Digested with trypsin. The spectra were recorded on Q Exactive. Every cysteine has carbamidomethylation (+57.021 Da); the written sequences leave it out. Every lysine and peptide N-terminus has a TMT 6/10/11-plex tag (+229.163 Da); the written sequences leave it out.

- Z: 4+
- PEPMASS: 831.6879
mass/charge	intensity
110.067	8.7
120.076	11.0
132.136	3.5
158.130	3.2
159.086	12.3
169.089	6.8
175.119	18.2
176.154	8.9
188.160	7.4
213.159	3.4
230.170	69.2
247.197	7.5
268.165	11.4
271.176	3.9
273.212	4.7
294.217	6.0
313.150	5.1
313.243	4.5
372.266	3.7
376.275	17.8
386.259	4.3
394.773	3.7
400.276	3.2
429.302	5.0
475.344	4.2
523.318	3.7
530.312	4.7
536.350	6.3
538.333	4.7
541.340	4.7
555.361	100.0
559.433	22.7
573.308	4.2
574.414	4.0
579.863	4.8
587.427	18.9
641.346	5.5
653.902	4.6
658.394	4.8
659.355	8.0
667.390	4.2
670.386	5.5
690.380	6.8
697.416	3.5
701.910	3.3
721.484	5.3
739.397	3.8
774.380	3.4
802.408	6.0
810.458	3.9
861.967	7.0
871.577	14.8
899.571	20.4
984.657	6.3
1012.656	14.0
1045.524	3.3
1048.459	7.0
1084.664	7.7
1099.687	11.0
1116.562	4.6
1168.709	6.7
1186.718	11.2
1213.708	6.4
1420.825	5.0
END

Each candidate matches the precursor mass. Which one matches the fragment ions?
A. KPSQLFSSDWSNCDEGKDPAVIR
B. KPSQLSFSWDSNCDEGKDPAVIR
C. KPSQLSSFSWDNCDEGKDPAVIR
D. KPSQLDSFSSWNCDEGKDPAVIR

Best fit: C
Series b and y, matched ions: 11 for A, 12 for B, 14 for C and 10 for D.

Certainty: almost certain
Peak annotations: y1 +R at 175.119; y5 at 555.361; y6 +D at 670.386; y8 +GK at 1084.664; y9 +E at 1213.708; b1 +K at 587.427; b1++ at 294.217; b3++ +PS at 386.259; b4 +Q at 899.571; b5 +L at 1012.656; b6 +S at 1099.687; b7 +S at 1186.718; b8++ +F at 667.390; b9 +S at 1420.825; y2-NH3 at 271.176; y5-NH3 at 538.333; b6-H2O++ at 541.340; b7-H2O at 1168.709; b8-H2O++ at 658.394; b9-H2O++ at 701.910; a1 at 559.433; a4 at 871.577; a5 at 984.657; internal VI at 213.159; internal PAV at 268.165; internal PSQ at 313.150; internal GKD at 530.312; internal DEGK at 659.355; whole tag at 230.170